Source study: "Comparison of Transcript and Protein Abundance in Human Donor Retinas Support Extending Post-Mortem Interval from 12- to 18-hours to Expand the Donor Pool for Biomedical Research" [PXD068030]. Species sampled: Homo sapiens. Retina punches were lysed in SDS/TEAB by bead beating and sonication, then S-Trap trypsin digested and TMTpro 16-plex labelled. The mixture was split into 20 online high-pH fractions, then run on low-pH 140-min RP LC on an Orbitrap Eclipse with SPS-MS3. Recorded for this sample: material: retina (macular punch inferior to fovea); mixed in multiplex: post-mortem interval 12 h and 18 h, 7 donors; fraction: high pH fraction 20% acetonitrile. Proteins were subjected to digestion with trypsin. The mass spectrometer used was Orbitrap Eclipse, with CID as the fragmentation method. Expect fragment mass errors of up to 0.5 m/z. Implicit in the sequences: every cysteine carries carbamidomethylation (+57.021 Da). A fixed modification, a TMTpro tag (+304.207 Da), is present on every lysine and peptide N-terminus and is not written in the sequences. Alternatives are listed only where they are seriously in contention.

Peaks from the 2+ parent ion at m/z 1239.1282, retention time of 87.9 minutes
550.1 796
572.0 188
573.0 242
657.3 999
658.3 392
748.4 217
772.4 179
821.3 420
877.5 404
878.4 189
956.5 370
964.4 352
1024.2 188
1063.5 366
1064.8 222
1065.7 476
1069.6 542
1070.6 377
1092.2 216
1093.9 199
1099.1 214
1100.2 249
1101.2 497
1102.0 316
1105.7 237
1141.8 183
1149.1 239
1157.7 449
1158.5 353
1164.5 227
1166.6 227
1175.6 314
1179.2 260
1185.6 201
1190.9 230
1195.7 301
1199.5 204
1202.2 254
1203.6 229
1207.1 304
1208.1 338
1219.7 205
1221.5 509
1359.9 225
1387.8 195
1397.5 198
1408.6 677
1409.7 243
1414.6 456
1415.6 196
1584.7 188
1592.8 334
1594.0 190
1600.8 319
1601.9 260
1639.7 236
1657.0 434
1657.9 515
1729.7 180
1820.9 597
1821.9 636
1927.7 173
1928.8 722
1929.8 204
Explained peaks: y6 at 657.3, y7 at 772.4, y9 at 956.5, y10 at 1069.6, y13 at 1414.6, y14 at 1600.8, y15 at 1729.7, b5 at 748.4, b6 at 877.5, b7 at 1063.5, b8 at 1164.5, b10 at 1408.6, b12 at 1592.8, b14 at 1820.9, y11-18 at 1166.6, y6+i at 658.3, b6+i at 878.4, y10+i at 1070.6, b10+i at 1409.7, y13+i at 1415.6, y14+i at 1601.9, b14+i at 1821.9
Putative peptide: AGSEVEWTEDLALDLGPQSR - very likely
Modifications: only the fixed ones
Elemental formula: C101[13C]7H170N26[15N]2O38
Theoretical neutral mass: 2476.2406 Da
Error: +0.5 ppm
Bonds covered: 9 of 19
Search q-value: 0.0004
Source protein: Phospholipid transfer protein C2CD2L (C2CD2L, O14523)
Protein positions: 328-347
Neutral mass: 2476.242 Da